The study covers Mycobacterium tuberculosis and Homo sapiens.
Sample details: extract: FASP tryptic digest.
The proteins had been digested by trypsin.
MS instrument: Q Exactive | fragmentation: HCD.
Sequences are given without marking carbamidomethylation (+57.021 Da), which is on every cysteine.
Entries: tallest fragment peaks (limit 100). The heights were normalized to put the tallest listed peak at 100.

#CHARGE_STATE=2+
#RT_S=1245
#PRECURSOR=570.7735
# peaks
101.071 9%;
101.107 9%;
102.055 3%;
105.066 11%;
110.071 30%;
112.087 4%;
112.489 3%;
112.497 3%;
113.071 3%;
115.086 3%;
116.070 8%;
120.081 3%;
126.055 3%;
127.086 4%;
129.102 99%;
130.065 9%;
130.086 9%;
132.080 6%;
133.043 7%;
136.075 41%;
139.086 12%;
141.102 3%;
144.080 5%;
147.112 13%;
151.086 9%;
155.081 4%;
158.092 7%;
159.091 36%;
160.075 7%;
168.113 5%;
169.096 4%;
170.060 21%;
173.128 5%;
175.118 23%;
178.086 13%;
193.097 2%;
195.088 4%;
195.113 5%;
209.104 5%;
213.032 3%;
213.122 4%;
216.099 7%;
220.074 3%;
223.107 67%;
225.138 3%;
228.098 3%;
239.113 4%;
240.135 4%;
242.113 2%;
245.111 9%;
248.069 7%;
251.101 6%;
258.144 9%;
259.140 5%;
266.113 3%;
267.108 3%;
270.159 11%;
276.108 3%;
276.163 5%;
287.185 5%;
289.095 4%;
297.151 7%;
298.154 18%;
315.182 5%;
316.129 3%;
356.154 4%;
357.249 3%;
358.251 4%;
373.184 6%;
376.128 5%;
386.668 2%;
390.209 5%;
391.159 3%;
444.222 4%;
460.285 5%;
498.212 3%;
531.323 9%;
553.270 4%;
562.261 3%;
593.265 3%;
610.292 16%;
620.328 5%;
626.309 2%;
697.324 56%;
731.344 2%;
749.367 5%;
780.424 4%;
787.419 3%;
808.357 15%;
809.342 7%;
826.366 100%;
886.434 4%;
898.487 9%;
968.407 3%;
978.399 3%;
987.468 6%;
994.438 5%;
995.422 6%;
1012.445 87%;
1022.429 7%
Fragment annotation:
- 175.118: y1 +R
- 276.163: y2 +T
- 390.209: y3 +N
- 553.270: y4 +Y
- 610.292: y5 +G
- 697.324: y6 +S
- 826.366: y7 +E
- 1012.445: y8 +W
- 315.182: b2 +KW
- 444.222: b3 +E
- 158.092: y1-NH3
- 259.140: y2-NH3
- 373.184: y3-NH3
- 593.265: y5-NH3
- 808.357: y7-H2O
- 809.342: y7-NH3
- 994.438: y8-H2O
- 995.422: y8-NH3
- 498.212: y8-NH3(2+)
- 298.154: b2-NH3
- 101.107: a1
- 287.185: a2
- 562.261: precursor-NH3(2+)
- 216.099: internal-NT
- 316.129: internal-WE
- 102.055: imm. E
- 112.087: imm. R-NH3
- 136.075: imm. Y
- 159.091: imm. W
Possible peptides:
* KWESGYNTR: very strong, 99%
Mass error: -3.1 ppm
Explained intensity: 47%
Backbone bonds with an ion: 8 of 8
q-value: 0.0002
From protein: Lysozyme C (LYZ, P61626)
Protein positions: 51-59
Protein's organism: Homo sapiens
Observed mass: 1139.532 Da